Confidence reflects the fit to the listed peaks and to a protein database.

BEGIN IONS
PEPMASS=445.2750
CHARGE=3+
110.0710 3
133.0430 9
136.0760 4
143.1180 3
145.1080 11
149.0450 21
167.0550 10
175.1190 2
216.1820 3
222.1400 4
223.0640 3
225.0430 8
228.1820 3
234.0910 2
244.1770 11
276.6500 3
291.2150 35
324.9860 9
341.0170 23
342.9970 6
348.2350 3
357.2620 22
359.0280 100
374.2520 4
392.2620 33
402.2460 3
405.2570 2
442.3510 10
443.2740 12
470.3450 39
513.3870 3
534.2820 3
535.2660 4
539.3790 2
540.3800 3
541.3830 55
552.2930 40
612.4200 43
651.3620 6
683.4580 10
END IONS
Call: [+144.1021]-VLLAAAVC[+57.0215]TK[+144.1021]
Reliability: very high
Calculated mass: 1332.8043 Da; Mass error: -0.8 ppm; Bonds covered: 9 of 9; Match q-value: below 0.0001; Neutral mass: 1332.803 Da; Residues the ladder does not order: none
Ion assignments:
b4	541.3830
b5	612.4200
y3	552.2930
b3	470.3450
y1	291.2150
y2	392.2620
b2	357.2620
tag ion	145.1080
b1	244.1770
b6	683.4580
a3	442.3510
imm. C(cam)	133.0430
y4	651.3620
y3-NH3	535.2660
y2-H2O	374.2520
y3(2+)	276.6500
a1	216.1820
y3-H2O	534.2820
a4	513.3870

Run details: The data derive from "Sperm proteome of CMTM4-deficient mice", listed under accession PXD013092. The sample was obtained from Mus musculus. The sample: material: sperm; itraq mix: Cmtm4 knockout and wild type. Proteins were digested with trypsin. Instrument used: Q Exactive.